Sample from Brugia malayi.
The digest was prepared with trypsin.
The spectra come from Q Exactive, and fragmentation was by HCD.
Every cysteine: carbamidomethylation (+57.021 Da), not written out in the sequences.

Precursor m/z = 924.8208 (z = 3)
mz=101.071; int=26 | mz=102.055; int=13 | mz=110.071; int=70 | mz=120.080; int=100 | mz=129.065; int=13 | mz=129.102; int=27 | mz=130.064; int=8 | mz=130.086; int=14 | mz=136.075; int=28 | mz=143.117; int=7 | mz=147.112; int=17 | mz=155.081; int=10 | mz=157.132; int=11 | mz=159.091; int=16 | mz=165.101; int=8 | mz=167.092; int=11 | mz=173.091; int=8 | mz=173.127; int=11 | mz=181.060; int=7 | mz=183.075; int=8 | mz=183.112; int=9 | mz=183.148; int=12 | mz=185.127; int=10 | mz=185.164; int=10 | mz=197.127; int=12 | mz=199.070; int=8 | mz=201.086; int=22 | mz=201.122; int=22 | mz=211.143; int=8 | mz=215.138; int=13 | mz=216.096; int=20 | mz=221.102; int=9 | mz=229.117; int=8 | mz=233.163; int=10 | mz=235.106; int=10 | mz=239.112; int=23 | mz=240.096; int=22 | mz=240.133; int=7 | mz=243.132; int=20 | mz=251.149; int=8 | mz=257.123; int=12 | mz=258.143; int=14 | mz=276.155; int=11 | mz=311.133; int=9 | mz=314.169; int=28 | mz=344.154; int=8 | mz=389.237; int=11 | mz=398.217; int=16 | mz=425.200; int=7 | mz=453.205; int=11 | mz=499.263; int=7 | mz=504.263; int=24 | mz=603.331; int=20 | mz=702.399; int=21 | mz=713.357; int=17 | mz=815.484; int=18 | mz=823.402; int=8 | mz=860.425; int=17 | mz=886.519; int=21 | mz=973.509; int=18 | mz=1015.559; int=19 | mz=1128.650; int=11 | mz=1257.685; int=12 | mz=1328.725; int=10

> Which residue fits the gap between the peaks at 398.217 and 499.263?
Gap: 101.046 | Match: threonine (T) | Residue mass: 101.048

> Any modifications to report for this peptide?
Modifications to report: none.

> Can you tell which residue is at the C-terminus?
Lysine (K).

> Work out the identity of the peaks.
147.112 -> y(1) +K, 276.155 -> y(2) +E, 389.237 -> y(3) +L, 504.263 -> y(4) +D, 603.331 -> y(5) +V, 702.399 -> y(6) +V, 815.484 -> y(7) +L, 886.519 -> y(8) +A, 1015.559 -> y(9) +E, 1128.650 -> y(10) +L, 1257.685 -> y(11) +E, 1328.725 -> y(12) +A, 398.217 -> b(3) +FLH, 499.263 -> b(4) +T, 713.357 -> b(6) +VD, 860.425 -> b(7) +F, 973.509 -> b(8) +I, 129.102 -> y(1)-H2O, 130.086 -> y(1)-NH3, 258.143 -> y(2)-H2O, 233.163 -> a(2), 157.132 -> internal-AL-CO, 173.091 -> internal-AE-CO, 173.127 -> internal-TV-CO, 183.075 -> internal-AE-H2O, 183.112 -> internal-TV-H2O, 185.127 -> internal-AL, 201.086 -> internal-AE, 201.122 -> internal-TV, 215.138 -> internal-EL-CO, 216.096 -> internal-SQ, 221.102 -> internal-HT-H2O, 229.117 -> internal-DL, 239.112 -> internal-HT, 243.132 -> internal-EL, 251.149 -> internal-LH, 257.123 -> internal-QQ, 314.169 -> internal-AEL, 344.154 -> internal-SQQ, 453.205 -> internal-HTVD, 101.071 -> immonium Q, 102.055 -> immonium E, 110.071 -> immonium H, 120.080 -> immonium F

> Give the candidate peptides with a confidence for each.
FLHTVDFISQQQAELEALVVDLEK - confident, 99%